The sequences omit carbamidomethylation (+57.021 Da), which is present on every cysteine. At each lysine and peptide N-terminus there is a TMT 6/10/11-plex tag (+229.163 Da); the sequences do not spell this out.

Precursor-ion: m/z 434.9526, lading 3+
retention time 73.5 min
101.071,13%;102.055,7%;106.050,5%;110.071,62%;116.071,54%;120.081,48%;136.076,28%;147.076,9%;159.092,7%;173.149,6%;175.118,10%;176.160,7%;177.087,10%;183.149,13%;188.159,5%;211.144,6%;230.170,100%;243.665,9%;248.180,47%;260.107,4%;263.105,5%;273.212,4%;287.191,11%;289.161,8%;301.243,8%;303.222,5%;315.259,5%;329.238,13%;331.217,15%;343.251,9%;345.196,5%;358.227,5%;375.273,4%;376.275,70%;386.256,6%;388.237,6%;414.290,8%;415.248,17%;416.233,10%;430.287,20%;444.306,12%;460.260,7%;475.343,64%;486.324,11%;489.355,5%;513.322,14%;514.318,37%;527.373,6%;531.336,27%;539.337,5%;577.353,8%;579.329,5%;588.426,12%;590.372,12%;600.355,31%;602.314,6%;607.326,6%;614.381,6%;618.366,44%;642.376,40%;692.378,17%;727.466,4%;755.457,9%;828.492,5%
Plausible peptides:
1. TLSSPLVK [firm, 99%]
Formula: C54[13C]8H109N11[15N]2O16; Mass error: +2.7 ppm; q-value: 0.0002; Neutral mass: 1301.836 Da
Matched peaks: 230.170 whole tag; 303.222 a1; 331.217 b1; 376.275 y1; 444.306 b2; 475.343 y2; 513.322 b3-H2O; 531.336 b3; 588.426 y3; 590.372 a4; 600.355 b4-H2O; 618.366 b4; 828.492 b6

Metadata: The sample analysed here came from Equus caballus. Sample details: material: saliva; mixed conditions: acute abdominal disease and healthy horses with pooled internal standard. Proteins were proteolysed with trypsin. The mass spectrometer was Q Exactive Plus.